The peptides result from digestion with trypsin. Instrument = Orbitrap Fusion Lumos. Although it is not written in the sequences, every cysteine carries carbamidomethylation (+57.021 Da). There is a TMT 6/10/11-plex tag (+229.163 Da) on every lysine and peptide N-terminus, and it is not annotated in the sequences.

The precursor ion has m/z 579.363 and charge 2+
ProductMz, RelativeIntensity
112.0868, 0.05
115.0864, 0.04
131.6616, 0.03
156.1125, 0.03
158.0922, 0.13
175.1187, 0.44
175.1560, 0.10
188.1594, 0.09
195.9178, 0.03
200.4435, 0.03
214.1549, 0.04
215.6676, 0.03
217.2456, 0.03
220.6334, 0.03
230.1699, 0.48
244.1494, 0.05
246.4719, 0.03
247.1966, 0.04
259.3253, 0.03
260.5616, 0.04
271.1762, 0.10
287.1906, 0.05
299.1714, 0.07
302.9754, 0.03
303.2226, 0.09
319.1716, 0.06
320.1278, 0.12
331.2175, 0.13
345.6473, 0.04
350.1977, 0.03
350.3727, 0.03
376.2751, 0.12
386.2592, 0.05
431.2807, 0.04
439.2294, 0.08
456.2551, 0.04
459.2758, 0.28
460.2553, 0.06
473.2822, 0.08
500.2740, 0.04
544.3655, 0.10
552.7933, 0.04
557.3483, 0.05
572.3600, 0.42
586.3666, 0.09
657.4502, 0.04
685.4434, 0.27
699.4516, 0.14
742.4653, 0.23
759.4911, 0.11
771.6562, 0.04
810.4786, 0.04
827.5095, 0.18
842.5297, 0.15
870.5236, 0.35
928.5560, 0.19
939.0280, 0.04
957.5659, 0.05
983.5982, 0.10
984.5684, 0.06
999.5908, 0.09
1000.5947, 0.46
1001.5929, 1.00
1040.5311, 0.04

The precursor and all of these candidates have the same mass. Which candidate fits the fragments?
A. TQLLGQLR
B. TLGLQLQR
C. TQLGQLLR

A, TQLLGQLR. The matched b and y ions number 12 for A, 5 for B and 9 for C.

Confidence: very strong, 99%
Fragment ions: intact tag (230.1699); y1 (175.1187); b3 (572.3600); b6 (870.5236); b2 (459.2758); b4 (685.4434); b5 (742.4653); y7 (827.5095); a6 (842.5297); y6 (699.4516); y1-17 (158.0922); b1 (331.2175); a3 (544.3655); b7 (983.5982); y2-17 (271.1762); y5 (586.3666); a1 (303.2226); y4 (473.2822); internal LGQ (299.1714); Imm-R-17 (112.0868); y4-17 (456.2551); y7-17 (810.4786); a2 (431.2807); a4 (657.4502)